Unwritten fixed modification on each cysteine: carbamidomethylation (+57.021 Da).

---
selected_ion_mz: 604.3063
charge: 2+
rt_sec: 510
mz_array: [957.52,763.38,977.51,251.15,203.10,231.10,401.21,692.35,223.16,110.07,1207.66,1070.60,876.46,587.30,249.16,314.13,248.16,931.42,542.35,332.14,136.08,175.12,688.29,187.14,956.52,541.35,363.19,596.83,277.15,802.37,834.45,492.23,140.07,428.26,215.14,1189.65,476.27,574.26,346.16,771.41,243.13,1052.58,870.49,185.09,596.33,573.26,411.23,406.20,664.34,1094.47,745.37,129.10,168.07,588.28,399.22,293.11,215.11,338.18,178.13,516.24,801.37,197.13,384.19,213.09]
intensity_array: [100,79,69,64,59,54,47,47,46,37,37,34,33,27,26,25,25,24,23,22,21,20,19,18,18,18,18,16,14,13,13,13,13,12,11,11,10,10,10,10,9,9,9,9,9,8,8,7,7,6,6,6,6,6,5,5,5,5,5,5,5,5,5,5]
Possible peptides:
  TETLASLEDTK (0.99)
Modified residues: none; Error: +0.1 ppm; Backbone bonds with an ion: 7 of 10; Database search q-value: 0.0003; Observed mass: 1206.598 Da
Interpreted peaks: 763.38 = y7, 977.51 = y9, 203.10 = a2, 231.10 = b2, 692.35 = y6, 876.46 = y8, 587.30 = y5-H2O, 314.13 = b3-H2O, 248.16 = y2, 332.14 = b3, 363.19 = y3, 492.23 = y4, 745.37 = y7-H2O, 129.10 = y1-H2O, 213.09 = b2-H2O

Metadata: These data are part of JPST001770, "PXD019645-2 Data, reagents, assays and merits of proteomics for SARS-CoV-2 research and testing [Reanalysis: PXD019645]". Enzyme: trypsin. The peptides were measured on Orbitrap Fusion Lumos.